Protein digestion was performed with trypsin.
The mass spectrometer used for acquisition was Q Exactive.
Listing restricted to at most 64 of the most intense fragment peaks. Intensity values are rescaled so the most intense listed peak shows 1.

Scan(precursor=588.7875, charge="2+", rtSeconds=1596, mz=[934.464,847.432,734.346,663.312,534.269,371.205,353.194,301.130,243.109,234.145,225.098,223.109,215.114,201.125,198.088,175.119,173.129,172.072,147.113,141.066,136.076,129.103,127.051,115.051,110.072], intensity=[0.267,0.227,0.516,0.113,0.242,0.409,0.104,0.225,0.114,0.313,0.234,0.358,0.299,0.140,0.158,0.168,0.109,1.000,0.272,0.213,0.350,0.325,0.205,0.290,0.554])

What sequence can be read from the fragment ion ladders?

The precursor, m/z 588.7875 with charge state 2+, has neutral mass 1175.560 Da.

y series | from C-terminus | start H2O + H+ (19.018):
y1 147.113: +128.095 = K
y2 234.145: +87.032 = S
y3 371.205: +137.060 = H
y4 534.269: +163.064 = Y
y5 663.312: +129.043 = E
y6 734.346: +71.034 = A
y7 847.432: +113.086 = L/I
y8 934.464: +87.032 = S
Mass difference, last y ion to MH+: 242.10 = perhaps N + Q (order unknown)

b-ion series, N-terminus onward, starting at 1.007 (a proton):
b ion 115.051: +114.044 = a mass that would fit N, or G + G
b ion 172.072: +57.021 = G
b ion 243.109: +71.037 = A

What the steps support is <114.044>GASLAEYHSK; they leave the rest open. L stands for leucine or isoleucine, which have the same mass.

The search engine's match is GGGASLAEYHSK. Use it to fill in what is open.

- GG: calculated 114.043, observed 114.044
The whole peptide comes to 1175.557 Da, against 1175.560 measured.

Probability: 0.99
Labelled peaks: 172.072 b3, 110.072 imm(H), 734.346 y6, 371.205 y3, 136.076 imm(Y), 129.103 y1-H2O, 234.145 y2, 215.114 a4, 115.051 b2, 147.113 y1, 934.464 y8, 534.269 y4, 225.098 b4-H2O, 847.432 y7, 301.130 internal YH, 201.125 internal SL, 243.109 b4, 663.312 y5, 173.129 internal SL-CO, 353.194 y3-H2O